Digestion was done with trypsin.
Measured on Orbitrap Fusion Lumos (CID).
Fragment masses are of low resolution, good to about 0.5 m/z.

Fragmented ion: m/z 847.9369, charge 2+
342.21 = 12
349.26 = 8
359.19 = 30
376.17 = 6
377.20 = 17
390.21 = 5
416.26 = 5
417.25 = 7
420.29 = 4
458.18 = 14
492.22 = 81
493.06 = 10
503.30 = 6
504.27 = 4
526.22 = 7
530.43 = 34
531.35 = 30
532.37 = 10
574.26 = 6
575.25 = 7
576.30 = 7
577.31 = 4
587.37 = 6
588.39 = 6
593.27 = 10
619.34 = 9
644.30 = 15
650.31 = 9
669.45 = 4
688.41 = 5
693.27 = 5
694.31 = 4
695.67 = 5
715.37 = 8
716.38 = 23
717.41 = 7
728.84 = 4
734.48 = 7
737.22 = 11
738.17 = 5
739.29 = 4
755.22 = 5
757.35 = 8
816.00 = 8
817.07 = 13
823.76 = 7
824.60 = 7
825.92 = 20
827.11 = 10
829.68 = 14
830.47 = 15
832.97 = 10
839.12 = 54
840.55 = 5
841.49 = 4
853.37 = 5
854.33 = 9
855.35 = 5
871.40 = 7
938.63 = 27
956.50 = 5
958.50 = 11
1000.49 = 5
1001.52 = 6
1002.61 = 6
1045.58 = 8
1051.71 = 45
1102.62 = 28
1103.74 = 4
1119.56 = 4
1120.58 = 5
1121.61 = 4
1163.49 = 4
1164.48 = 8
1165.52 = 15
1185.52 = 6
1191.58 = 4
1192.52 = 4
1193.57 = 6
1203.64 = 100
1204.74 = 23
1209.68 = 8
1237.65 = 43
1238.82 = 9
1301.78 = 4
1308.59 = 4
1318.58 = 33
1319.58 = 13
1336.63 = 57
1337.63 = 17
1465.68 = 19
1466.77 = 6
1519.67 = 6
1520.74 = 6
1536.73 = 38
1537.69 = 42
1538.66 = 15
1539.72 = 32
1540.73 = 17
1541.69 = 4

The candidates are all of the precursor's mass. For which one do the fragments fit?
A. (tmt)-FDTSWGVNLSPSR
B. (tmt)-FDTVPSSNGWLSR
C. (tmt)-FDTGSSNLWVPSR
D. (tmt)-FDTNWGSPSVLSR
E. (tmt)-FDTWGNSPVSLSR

Candidate C, (tmt)-FDTGSSNLWVPSR.

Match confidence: almost certain
Peak assignments: {"359.19": "y3 +PSR", "458.18": "y4 +V", "644.30": "y5 +W", "757.35": "y6 +L", "871.40": "y7 +N", "958.50": "y8 +S", "1045.58": "y9 +S", "1102.62": "y10 +G", "1203.64": "y11 +T", "1318.58": "y12 +D", "377.20": "b1 +(tmt)-F", "492.22": "b2 +D", "593.27": "b3 +T", "650.31": "b4 +G", "737.22": "b5 +S", "1051.71": "b8 +SNL", "1237.65": "b9 +W", "1336.63": "b10 +V", "1520.74": "b12 +PS", "342.21": "y3-NH3", "853.37": "y7-H2O", "1185.52": "y11-H2O", "575.25": "b3-H2O", "349.26": "a1", "839.12": "p-H2O 2+", "493.06": "b2 isotope", "738.17": "b5 isotope", "1103.74": "y10 isotope", "1204.74": "y11 isotope", "1238.82": "b9 isotope", "1319.58": "y12 isotope", "1337.63": "b10 isotope"}